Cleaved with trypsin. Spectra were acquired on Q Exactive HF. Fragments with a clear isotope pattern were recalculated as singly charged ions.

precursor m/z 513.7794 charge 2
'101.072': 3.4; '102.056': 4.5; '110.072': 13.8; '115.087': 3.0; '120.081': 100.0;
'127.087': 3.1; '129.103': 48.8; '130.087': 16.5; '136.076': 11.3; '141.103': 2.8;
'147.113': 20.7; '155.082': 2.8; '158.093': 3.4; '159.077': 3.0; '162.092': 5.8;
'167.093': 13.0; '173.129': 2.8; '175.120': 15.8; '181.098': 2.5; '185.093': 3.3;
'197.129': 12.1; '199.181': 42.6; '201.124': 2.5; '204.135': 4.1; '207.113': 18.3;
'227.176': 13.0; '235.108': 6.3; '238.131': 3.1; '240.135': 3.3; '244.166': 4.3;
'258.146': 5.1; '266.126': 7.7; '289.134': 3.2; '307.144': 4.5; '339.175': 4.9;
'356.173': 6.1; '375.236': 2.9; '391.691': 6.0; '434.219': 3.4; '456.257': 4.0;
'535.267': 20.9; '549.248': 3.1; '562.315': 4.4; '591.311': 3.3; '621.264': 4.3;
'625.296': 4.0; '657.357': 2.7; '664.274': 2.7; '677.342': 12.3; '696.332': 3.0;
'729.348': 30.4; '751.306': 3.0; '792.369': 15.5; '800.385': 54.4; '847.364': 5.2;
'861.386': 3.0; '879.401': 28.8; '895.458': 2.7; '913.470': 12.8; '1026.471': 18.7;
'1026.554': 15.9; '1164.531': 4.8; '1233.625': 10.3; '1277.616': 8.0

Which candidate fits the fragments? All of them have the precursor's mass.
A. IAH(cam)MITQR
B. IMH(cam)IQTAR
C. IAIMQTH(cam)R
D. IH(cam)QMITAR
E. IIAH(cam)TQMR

The answer is IIAH(cam)TQMR, option E. Matches (b and y ions) = 2 for A, 3 for B, 3 for C, 2 for D and 7 for E.

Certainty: 90%
Assigned peaks:
m/z 101.072: imm Q
m/z 110.072: imm H
m/z 158.093: y1-NH3
m/z 175.120: y1
m/z 199.181: a2
m/z 227.176: b2
m/z 289.134: y2-NH3
m/z 356.173: y5-H2O^2+
m/z 391.691: y6-H2O^2+
m/z 434.219: y3
m/z 535.267: y4
m/z 729.348: y5
m/z 800.385: y6
m/z 895.458: y7-H2O
m/z 913.470: y7
m/z 1026.554: p